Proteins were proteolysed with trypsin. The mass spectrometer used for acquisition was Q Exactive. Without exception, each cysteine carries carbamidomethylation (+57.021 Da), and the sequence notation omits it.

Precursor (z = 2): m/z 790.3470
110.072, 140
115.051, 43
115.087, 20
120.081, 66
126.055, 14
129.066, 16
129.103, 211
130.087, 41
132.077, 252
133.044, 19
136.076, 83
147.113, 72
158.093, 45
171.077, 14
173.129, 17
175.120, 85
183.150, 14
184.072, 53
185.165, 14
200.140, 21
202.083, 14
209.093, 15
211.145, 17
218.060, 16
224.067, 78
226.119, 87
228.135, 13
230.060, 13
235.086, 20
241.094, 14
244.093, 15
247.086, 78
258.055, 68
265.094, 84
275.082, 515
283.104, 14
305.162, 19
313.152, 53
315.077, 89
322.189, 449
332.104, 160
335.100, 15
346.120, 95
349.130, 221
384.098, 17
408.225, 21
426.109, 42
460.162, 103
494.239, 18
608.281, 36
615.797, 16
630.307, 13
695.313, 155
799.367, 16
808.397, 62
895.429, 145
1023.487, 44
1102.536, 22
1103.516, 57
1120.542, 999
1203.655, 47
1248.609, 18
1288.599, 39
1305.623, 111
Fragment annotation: 175.12 y1 +R, 322.19 y2 +F, 494.24 y4 +GD, 608.28 y5 +N, 695.31 y6 +S, 808.40 y7 +L, 895.43 y8 +S, 1023.49 y9 +Q, 1120.54 y10 +P, 1248.61 y11 +Q, 1305.62 y12 +G, 275.08 b2 +NC, 332.10 b3 +G, 460.16 b4 +Q, 158.09 y1-NH3, 305.16 y2-NH3, 1102.54 y10-H2O, 1103.52 y10-NH3, 615.80 y11-H2O++, 1288.60 y12-NH3, 258.06 b2-NH3, 315.08 b3-NH3, 247.09 a2, 184.07 internal SN-H2O, 202.08 internal SN, 218.06 internal CG, 226.12 internal QP, 313.15 internal PQS, 346.12 internal CGQ, 120.08 F immonium, 133.04 C(cam) immonium
Candidate sequences:
1) NCGQPQSLSNGDFR	99%
Modified residues: only the fixed ones
Monoisotopic mass: 1578.6845 Da
Share of listed intensity explained: 69%
Backbone bonds with an ion: 11 of 13
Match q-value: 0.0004
Precursor neutral mass: 1578.679 Da